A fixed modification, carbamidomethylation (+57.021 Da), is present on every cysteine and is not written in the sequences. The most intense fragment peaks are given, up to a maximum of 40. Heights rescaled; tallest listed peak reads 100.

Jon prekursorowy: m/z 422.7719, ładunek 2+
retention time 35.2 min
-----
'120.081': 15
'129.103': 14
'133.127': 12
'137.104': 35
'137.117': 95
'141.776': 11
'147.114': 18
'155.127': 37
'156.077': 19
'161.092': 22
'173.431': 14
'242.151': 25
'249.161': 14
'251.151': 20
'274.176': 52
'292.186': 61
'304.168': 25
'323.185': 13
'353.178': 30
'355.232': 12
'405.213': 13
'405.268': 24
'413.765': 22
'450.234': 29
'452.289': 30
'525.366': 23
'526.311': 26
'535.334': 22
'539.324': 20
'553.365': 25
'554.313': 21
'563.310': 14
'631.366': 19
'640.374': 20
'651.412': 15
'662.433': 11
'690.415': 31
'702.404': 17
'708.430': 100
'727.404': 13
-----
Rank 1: K[+8.0142]GFVLHK[+8.0142] (99%)
Modified residues: a heavy SILAC label on K1 and a heavy SILAC label on K7 | Chemical formula: C28[13C]12H65N7[15N]4O8 | Monoisotopic mass: 843.5302 Da | Error: -1.1 ppm | Explained intensity: 51% | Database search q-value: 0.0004 | Protein's organism: Homo sapiens | Measured neutral mass: 843.529 Da | Residues the ladder does not order: F3-V4
Fragment matches: 120.081 = immonium F, 137.117 = y1-H2O, 155.127 = y1, 274.176 = y2-H2O, 292.186 = y2, 304.168 = GFV internal, 405.268 = y3, 413.765 = precursor-H2O(2+), 525.366 = a5, 553.365 = b5, 651.412 = y5, 690.415 = b6, 708.430 = y6

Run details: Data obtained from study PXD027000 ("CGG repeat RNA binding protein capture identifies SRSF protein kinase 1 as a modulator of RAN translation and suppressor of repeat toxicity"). The sample is from Homo sapiens. Digestion protease: trypsin. Spectra were acquired by HCD fragmentation; the instrument was Orbitrap Fusion.